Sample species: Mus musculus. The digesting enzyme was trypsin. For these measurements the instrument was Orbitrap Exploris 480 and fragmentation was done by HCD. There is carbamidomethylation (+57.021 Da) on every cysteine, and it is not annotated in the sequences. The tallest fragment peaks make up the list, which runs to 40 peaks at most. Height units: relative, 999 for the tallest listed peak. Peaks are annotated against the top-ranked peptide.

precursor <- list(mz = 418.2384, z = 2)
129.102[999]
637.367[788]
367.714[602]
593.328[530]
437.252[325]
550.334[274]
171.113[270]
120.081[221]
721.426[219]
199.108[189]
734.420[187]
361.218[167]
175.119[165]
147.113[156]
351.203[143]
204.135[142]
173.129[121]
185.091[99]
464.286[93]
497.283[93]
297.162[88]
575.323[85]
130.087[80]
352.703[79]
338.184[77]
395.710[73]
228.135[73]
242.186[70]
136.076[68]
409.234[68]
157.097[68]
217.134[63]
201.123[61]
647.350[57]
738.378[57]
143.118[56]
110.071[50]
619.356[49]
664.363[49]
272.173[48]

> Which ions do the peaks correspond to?
175.119 (y1 +R); 338.184 (y2 +Y); 437.252 (y3 +V); 550.334 (y4 +I); 637.367 (y5 +S); 734.420 (y6 +P); 367.714 (y6++); 199.108 (b2 +TP); 619.356 (y5-H2O); 171.113 (a2); 409.234 (precursor-H2O++); 157.097 (int(PS-CO)); 173.129 (int(SI-CO)); 185.091 (int(PS)); 201.123 (int(SI)); 136.076 (immonium Y)

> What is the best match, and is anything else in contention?
TPSIVYR [99%]